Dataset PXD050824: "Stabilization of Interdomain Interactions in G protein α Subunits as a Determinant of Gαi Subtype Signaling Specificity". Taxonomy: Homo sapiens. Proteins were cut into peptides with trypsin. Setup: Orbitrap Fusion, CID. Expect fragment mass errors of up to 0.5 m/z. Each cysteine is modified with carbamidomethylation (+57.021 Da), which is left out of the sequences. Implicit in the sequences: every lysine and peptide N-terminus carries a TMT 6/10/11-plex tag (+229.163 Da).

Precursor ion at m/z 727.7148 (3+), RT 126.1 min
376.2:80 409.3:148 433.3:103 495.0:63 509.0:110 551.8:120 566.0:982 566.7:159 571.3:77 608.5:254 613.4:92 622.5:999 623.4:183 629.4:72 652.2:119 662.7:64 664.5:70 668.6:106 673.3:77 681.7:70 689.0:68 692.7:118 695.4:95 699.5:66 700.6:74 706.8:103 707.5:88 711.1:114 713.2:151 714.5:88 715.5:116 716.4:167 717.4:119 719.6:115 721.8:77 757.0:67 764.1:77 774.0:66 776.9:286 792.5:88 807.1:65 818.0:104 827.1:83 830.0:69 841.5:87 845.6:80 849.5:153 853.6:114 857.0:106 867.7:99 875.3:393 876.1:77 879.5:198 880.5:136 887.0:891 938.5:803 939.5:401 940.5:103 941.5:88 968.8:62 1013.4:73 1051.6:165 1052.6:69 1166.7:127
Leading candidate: ASQLYSHNLPGLFDYAR (near certain, 99%)
Modified residues: only the fixed ones
Chemical formula: C97[13C]4H150N25[15N]O28
Precursor mass error: +0.4 ppm
From protein: Mitogen-activated protein kinase kinase kinase kinase 3 (MAP4K3, Q8IVH8)
Residues: 621-637
Neutral mass: 2180.123 Da
Fragment assignments: 409.3 [y3] | 509.0 [b7^2] | 566.0 [b8^2] | 613.4 [b9-H2O^2] | 622.5 [b9^2] | 629.4 [b4] | 652.2 [y11^2] | 695.4 [y12^2] | 699.5 [b11^2] | 776.9 [y13^2] | 792.5 [b5] | 841.5 [y7] | 879.5 [b6] | 880.5 [b6 iso1] | 887.0 [b14^2] | 938.5 [y8] | 939.5 [y8 iso1] | 968.8 [b15^2] | 1051.6 [y9] | 1052.6 [y9 iso1]